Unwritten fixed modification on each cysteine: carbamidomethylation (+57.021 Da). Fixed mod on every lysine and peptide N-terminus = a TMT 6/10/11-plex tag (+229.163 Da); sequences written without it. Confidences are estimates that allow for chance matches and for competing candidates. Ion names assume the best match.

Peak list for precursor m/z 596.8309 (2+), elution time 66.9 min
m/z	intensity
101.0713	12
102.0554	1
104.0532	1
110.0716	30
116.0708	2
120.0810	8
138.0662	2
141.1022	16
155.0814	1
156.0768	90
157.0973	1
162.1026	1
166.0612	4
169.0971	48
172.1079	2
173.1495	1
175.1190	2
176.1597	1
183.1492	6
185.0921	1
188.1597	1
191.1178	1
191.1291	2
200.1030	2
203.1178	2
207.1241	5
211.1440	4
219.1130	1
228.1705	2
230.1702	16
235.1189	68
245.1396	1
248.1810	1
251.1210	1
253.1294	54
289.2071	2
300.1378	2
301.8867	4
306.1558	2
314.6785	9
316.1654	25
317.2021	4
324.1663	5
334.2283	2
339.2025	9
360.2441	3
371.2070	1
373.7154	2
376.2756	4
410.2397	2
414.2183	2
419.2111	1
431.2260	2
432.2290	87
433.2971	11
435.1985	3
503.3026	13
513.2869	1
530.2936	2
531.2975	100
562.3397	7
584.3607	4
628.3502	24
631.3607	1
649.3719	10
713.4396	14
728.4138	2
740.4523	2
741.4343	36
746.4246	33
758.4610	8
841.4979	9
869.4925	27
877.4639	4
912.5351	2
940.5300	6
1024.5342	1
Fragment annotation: 156.0768 -> y1, 253.1294 -> y2, 324.1663 -> y3, 317.2021 -> b1, 432.2290 -> b2, 531.2975 -> b3, 628.3502 -> b4, 741.4343 -> b5, 869.4925 -> b6, 940.5300 -> b7, 138.0662 -> y1-H2O, 235.1189 -> y2-H2O, 306.1558 -> y3-H2O, 435.1985 -> y4-NH3, 414.2183 -> b2-H2O, 513.2869 -> b3-H2O, 289.2071 -> a1, 503.3026 -> a3, 713.4396 -> a5, 841.4979 -> a6, 912.5351 -> a7, 141.1022 -> int. AP-CO, 169.0971 -> int. AP, 172.1079 -> int. QA-CO, 183.1492 -> int. PI-CO, 200.1030 -> int. QA, 211.1440 -> int. PI, 339.2025 -> int. PIQ, 410.2397 -> int. PIQA, 101.0713 -> imm Q, 110.0716 -> imm H, 230.1702 -> intact tag
Rank 1: SDVPIQAPH
Certainty: 99%
Not ruled out: -
Precursor error: +1.8 ppm
Intensity explained: 79%
Backbone bonds with an ion: 8 of 8
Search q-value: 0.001
Specificity: one end was not made by the enzyme
Order not shown by the fragments: none

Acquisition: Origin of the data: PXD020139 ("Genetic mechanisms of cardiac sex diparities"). The sample under study is from Mus musculus. Digestion enzyme: trypsin. Which instrument and fragmentation? Q Exactive HF and HCD.